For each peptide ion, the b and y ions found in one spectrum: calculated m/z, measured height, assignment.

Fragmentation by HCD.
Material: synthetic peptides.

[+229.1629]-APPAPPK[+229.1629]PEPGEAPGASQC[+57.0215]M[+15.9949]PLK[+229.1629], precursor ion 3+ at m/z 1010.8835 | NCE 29
- 301.207;1.000 "b1"
- 376.276;0.232 "y1"
- 398.260;0.107 "b2"
- 559.360;0.322 "b7^2"
- 566.350;0.357 "b4"
- 586.413;0.357 "y3"
- 663.403;0.018 "b5"
- 667.344;0.179 "y10^2"
- 672.408;0.518 "b9^2"
- 702.862;0.036 "y11^2"
- 733.448;0.036 "y4"
- 749.445;0.036 "b11^2"
- 813.966;0.250 "b12^2"
- 844.421;0.071 "y14^2"
- 849.485;0.375 "b13^2"
- 893.479;0.054 "y5"
- 926.522;0.036 "b15^2"
- 962.041;0.054 "b16^2"
- 1005.557;0.107 "b17^2"
- 1021.537;0.036 "y6"
- 1069.586;0.054 "b18^2"
- 1108.569;0.054 "y7"
- 1117.713;0.089 "b7"
- 1136.098;0.036 "y17^2"
- 1149.601;0.054 "b19^2"
- 1184.624;0.036 "y18^2"
- 1223.119;0.054 "b20^2"
- 1233.150;0.232 "y19^2"
- 1268.669;0.036 "y20^2"
- 1317.195;0.036 "y21^2"
- 1328.187;0.018 "b22^2"
- 1343.809;0.054 "b9"
- 1365.722;0.339 "y22^2"
- 1404.718;0.089 "y11"
- 1626.926;0.018 "b12"
- 1687.834;0.107 "y14"
- 1697.963;0.036 "b13"
- 1913.930;0.054 "y16"

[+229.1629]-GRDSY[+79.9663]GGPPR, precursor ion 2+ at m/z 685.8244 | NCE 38
- 175.119;1.000 "y1"
- 287.192;0.140 "b1"
- 369.224;0.610 "y3"
- 426.246;0.220 "y4"
- 443.293;0.330 "b2"
- 501.716;0.200 "b7^2"
- 550.242;0.370 "b8^2"
- 558.320;0.530 "b3"
- 598.769;0.190 "b9^2"
- 813.329;0.810 "y7"
- 928.356;0.370 "y8"
- 1002.424;0.400 "b7"

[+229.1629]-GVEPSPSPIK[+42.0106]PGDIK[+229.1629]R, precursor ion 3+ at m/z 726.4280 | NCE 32
- 175.119;0.200 "y1"
- 287.192;0.150 "b1"
- 323.234;0.700 "y3^2"
- 380.748;0.040 "y4^2"
- 386.260;0.280 "b2"
- 457.785;0.420 "y6^2"
- 515.303;0.900 "b3"
- 542.837;0.250 "y7^2"
- 612.355;0.050 "b4"
- 632.361;0.030 "b10^2"
- 645.461;0.180 "y3"
- 647.906;0.640 "y9^2"
- 691.422;0.050 "y10^2"
- 699.387;0.530 "b5"
- 739.948;0.480 "y11^2"
- 783.464;0.160 "y12^2"
- 817.509;0.090 "y5"
- 831.991;0.890 "y13^2"
- 883.472;0.510 "b7"
- 896.512;0.150 "y14^2"
- 914.562;1.000 "y6"
- 946.046;0.040 "y15^2"
- 1002.083;0.160 "b15^2"
- 1084.668;0.190 "y7"
- 1093.609;0.180 "b9"
- 1197.752;0.040 "y8"
- 1263.715;0.110 "b10"
- 1294.804;0.110 "y9"
- 1381.836;0.050 "y10"
- 1478.889;0.030 "y11"
- 1532.816;0.060 "b13"

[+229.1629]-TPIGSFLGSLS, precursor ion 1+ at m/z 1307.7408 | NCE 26
- 331.218;0.290 "b1"
- 541.355;0.300 "b3"
- 598.376;0.120 "b4"
- 623.340;0.020 "y6"
- 685.408;0.240 "b5"
- 767.393;0.020 "y8"
- 832.477;0.470 "b6"
- 945.561;0.760 "b7"
- 977.530;1.000 "y10"
- 1002.582;0.350 "b8"
- 1089.614;0.580 "b9"
- 1202.698;0.900 "b10"

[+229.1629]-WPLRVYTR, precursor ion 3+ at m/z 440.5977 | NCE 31
- 175.119;0.720 "y1"
- 391.747;0.420 "b4^2"
- 416.250;1.000 "b1"
- 439.230;0.590 "y3"
- 452.772;0.720 "y7^2"
- 522.813;0.560 "b6^2"
- 538.298;0.700 "y4"
- 573.337;0.460 "b7^2"
- 626.386;0.180 "b3"

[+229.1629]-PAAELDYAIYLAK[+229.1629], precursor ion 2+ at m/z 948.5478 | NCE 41
- 327.223;0.060 "b1"
- 376.276;0.710 "y1"
- 398.260;0.770 "b2"
- 447.313;0.590 "y2"
- 469.297;0.590 "b3"
- 560.397;0.270 "y3"
- 598.340;0.740 "b4"
- 711.424;0.200 "b5"
- 723.460;0.270 "y4"
- 826.451;1.000 "b6"
- 836.544;0.090 "y5"
- 907.581;0.050 "y6"
- 989.514;0.340 "b7"
- 1060.551;0.430 "b8"
- 1070.645;0.060 "y7"
- 1173.635;0.150 "b9"
- 1185.672;0.020 "y8"
- 1336.699;0.050 "b10"
- 1427.798;0.010 "y10"
- 1449.783;0.010 "b11"

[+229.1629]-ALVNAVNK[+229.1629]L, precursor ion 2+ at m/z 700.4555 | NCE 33
- 301.207;0.840 "b1"
- 414.291;1.000 "b2"
- 489.360;0.200 "y2"
- 513.360;0.820 "b3"
- 603.403;0.580 "y3"
- 627.403;0.410 "b4"
- 634.908;0.880 "b8^2"
- 698.440;0.460 "b5"
- 702.471;0.410 "y4"
- 773.508;0.310 "y5"
- 797.508;0.360 "b6"
- 887.551;0.760 "y6"
- 911.551;0.140 "b7"
- 986.620;0.480 "y7"
- 1099.704;0.330 "y8"

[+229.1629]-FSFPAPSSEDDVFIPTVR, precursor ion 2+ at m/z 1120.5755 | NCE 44
- 175.119;0.460 "y1"
- 274.187;0.090 "y2"
- 375.235;0.020 "y3"
- 377.239;0.860 "b1"
- 464.271;1.000 "b2"
- 472.288;0.470 "y4"
- 585.372;0.090 "y5"
- 611.339;0.490 "b3"
- 708.392;0.100 "b4"
- 732.440;0.090 "y6"
- 779.429;0.290 "b5"
- 831.509;0.460 "y7"
- 946.536;0.210 "y8"
- 963.514;0.020 "b7"
- 1061.563;0.060 "y9"
- 1190.605;0.020 "y10"
- 1277.637;0.040 "y11"
- 1294.615;0.010 "b10"
- 1364.669;0.040 "y12"
- 1409.642;0.070 "b11"
- 1461.722;0.050 "y13"
- 1532.759;0.020 "y14"
- 1629.812;0.050 "y15"

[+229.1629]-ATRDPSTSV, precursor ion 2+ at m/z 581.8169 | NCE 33
- 118.086;0.030 "y1"
- 205.118;0.210 "y2"
- 301.207;0.100 "b1"
- 306.166;0.050 "y3"
- 337.195;1.000 "b4^2"
- 385.722;0.020 "b5^2"
- 393.198;0.010 "y4"
- 402.255;0.020 "b2"
- 429.238;0.080 "b6^2"
- 479.761;0.130 "b7^2"
- 490.251;0.270 "y5"
- 523.277;0.240 "b8^2"
- 558.356;0.040 "b3"
- 605.278;0.010 "y6"
- 673.383;0.280 "b4"
- 761.379;0.020 "y7"
- 862.427;0.050 "y8"

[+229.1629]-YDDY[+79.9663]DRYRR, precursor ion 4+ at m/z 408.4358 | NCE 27
- 175.119;0.070 "y1"
- 217.466;0.550 "y4^3"
- 247.645;0.060 "y3^2"
- 255.809;0.090 "y5^3"
- 325.696;0.070 "y4^2"
- 336.819;1.000 "y6^3"
- 375.161;0.600 "y7^3"
- 383.209;0.060 "y5^2"
- 393.234;0.160 "b1"
- 413.503;0.040 "y8^3"
- 486.208;0.080 "b8^3"
- 504.724;0.130 "y6^2"
- 508.260;0.330 "b2"
- 562.238;0.080 "y7^2"
- 569.226;0.020 "b6^2"
- 619.751;0.090 "y8^2"
- 623.287;0.360 "b3"
- 866.317;0.020 "b4"
- 981.344;0.080 "b5"

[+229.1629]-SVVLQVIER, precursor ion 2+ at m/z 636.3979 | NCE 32
- 175.119;0.770 "y1"
- 304.162;0.060 "y2"
- 317.202;0.280 "b1"
- 416.271;0.320 "b2"
- 417.246;0.050 "y3"
- 515.339;0.490 "b3"
- 516.314;0.080 "y4"
- 628.423;0.510 "b4"
- 644.373;0.160 "y5"
- 756.482;1.000 "b5"
- 757.457;0.480 "y6"
- 855.550;0.820 "b6"
- 856.525;0.600 "y7"
- 955.594;0.380 "y8"
- 968.634;0.320 "b7"
- 1097.677;0.460 "b8"

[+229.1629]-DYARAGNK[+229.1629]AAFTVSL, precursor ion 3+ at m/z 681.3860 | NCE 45
- 132.102;0.760 "y1"
- 219.134;0.800 "y2"
- 345.197;1.000 "b1"
- 368.203;0.190 "b4^2"
- 432.232;0.030 "b6^2"
- 489.254;0.070 "b7^2"
- 508.260;0.480 "b2"
- 566.318;0.650 "y5"
- 579.298;0.360 "b3"
- 637.356;0.030 "y6"
- 654.380;0.100 "y11^2"
- 667.883;0.180 "b8^2"
- 703.401;0.300 "b9^2"
- 735.399;0.200 "b4"
- 738.920;0.290 "b10^2"
- 812.454;0.190 "b11^2"
- 849.480;0.140 "y14^2"
- 862.978;0.050 "b12^2"
- 977.500;0.200 "b7"

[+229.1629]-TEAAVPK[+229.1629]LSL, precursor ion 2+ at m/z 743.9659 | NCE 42
- 219.134;0.010 "y2"
- 331.218;0.220 "b1"
- 332.218;0.020 "y3"
- 460.260;0.350 "b2"
- 531.298;0.470 "b3"
- 578.361;0.200 "b7^2"
- 578.861;0.060 "y9^2"
- 602.335;1.000 "b4"
- 634.903;0.050 "b8^2"
- 678.419;0.030 "b9^2"
- 689.476;0.050 "y4"
- 701.403;0.470 "b5"
- 786.529;0.590 "y5"
- 885.597;0.050 "y6"
- 956.634;0.020 "y7"
- 1027.671;0.030 "y8"
- 1156.714;0.020 "y9"